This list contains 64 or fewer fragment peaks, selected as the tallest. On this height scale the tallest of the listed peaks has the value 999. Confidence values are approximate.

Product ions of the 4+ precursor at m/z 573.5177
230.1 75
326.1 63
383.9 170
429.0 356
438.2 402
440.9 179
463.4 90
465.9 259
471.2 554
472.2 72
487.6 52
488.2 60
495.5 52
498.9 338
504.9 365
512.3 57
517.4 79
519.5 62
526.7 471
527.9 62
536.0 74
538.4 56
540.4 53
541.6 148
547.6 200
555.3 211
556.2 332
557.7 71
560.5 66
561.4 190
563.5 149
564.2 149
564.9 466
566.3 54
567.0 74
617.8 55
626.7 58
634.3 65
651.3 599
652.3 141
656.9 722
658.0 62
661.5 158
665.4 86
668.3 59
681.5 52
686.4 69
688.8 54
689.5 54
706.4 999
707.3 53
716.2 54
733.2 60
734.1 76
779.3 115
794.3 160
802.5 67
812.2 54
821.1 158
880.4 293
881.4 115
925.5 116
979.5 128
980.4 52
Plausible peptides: {"RN(deam)GHNENDNPYVTQPIMYK": "favoured", "RNGHNEN(deam)DNPYVTQPIMYK": "outside chance", "RNGHNENDN(deam)PYVTQPIMYK": "outside chance", "RNGHN(deam)ENDNPYVTQPIMYK": "outside chance"}
The doubt is over which residue is modified.
Neutral mass: 2290.042 Da
Interpreted peaks, taking the likeliest candidate: 706.4 = b12^2; 656.9 = b11^2; 651.3 = y5; 471.2 = b12^3; 526.7 = b9^2; 438.2 = b11^3; 504.9 = b13^3; 880.4 = y7; 465.9 = b4; 547.6 = b14^3; 440.9 = y7^2 or y3; 383.9 = b10^3; 821.1 = b14^2; 661.5 = b17^3; 652.3 = y5+i; 979.5 = y8; 881.4 = y7+i; 779.3 = y6; 980.4 = y8+i

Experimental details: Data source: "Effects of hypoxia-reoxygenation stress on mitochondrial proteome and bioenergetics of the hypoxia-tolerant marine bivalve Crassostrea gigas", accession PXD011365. This one is from Magallana gigas. The sample: material: gill mitochondria; extract: phosphoprotein-enriched mitochondrial proteins. The protein sample was treated with trypsin for digestion. Acquired with CID fragmentation. Low-resolution MS/MS; allow 0.5 m/z on fragment masses.